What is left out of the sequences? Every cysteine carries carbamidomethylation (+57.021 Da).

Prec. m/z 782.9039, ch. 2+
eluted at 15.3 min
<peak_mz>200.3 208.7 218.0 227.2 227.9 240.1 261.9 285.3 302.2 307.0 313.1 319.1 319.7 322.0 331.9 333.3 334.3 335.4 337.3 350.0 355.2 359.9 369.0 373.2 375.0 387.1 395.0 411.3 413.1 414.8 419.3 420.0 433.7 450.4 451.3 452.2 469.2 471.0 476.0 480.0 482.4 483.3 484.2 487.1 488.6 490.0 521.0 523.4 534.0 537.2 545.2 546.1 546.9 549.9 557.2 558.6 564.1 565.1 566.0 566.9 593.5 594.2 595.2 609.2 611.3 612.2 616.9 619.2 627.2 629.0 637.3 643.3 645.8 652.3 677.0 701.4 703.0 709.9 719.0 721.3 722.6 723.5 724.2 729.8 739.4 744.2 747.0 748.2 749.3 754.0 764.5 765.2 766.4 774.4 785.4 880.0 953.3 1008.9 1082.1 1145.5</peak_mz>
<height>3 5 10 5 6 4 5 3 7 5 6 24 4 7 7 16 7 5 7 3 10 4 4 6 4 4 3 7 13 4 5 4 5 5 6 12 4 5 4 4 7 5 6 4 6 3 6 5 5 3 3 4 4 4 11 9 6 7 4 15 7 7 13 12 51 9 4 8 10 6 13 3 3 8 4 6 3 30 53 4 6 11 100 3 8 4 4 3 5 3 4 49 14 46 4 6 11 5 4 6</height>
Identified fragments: 333.3 y3, 557.2 y5, 953.3 y9, 719.0 y13++, 355.2 b3, 1145.5 b10, 595.2 b5-NH3, 709.9 b13++ or y13-H2O++
Candidate: KPEKEPEAVHSADK
How sure: 0.98
Also possible: none
PTMs: none
Molecular formula: C67H109N19O24
Error: +2.5 ppm
Bond coverage: 6 of 13

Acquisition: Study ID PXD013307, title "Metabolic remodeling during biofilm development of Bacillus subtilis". The sample was obtained from Bacillus subtilis subsp. subtilis NCIB 3610 = ATCC 6051 = DSM 10. Recorded for this sample: strain: NCIB 3610; material: pellicle biofilm cells; time: 28 h. enzyme=trypsin. The technique used to fragment the peptides was HCD. Fragments were measured at unit resolution, so match them within 0.5 m/z.